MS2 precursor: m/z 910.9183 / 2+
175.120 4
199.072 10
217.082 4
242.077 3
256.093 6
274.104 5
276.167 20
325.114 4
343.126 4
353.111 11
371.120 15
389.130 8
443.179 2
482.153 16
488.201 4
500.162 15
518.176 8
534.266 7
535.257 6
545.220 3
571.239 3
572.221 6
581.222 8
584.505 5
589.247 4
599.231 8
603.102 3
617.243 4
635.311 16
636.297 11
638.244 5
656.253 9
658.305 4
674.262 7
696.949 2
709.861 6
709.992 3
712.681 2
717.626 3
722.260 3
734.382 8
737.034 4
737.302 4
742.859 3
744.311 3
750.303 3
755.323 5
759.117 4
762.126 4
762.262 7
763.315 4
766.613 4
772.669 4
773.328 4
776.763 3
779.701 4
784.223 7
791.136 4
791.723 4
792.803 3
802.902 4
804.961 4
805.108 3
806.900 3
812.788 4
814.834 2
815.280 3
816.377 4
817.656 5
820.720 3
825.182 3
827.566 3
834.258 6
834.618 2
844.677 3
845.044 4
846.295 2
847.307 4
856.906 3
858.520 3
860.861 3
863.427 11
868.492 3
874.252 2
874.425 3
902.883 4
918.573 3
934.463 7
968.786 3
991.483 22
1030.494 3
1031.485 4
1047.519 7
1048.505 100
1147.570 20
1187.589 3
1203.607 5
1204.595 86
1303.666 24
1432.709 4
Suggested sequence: EDGSEVGVGGAQ[+0.9840]VTGSNTR
How sure: very strong, 98%
Elemental formula: C71H117N23O33 | Mass error: +2.0 ppm | Explained intensity: 58% | Cleavages seen: 13 of 18 | Precursor neutral mass: 1819.822 Da | Residues whose order the peaks leave open: E1-S4, G15-N17
What each peak is: 175.120 -> y1, 217.082 -> a2, 274.104 -> a3, 276.167 -> y2, 371.120 -> b4-18, 389.130 -> b4, 500.162 -> b5-18, 518.176 -> b5, 534.266 -> y5, 589.247 -> a6, 599.231 -> b6-18, 617.243 -> b6, 635.311 -> y6, 656.253 -> b7-18, 674.262 -> b7, 734.382 -> y7, 755.323 -> b8-18, 773.328 -> b8, 863.427 -> y8, 934.463 -> y9, 991.483 -> y10, 1030.494 -> y11-18, 1031.485 -> y11-17, 1048.505 -> y11, 1147.570 -> y12, 1204.595 -> y13, 1303.666 -> y14, 1432.709 -> y15

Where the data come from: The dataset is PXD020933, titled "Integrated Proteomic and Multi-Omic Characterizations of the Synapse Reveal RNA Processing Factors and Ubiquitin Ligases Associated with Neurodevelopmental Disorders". Species listed for the study: Homo sapiens and Mus musculus. Sample details: material: cortex; genotype: wild type; treatment: immunoprecipitation with anti-CUL3; time: adult; extract: immunoprecipitate. The proteins had been digested by trypsin. Spectra from Q Exactive, fragmentation method HCD.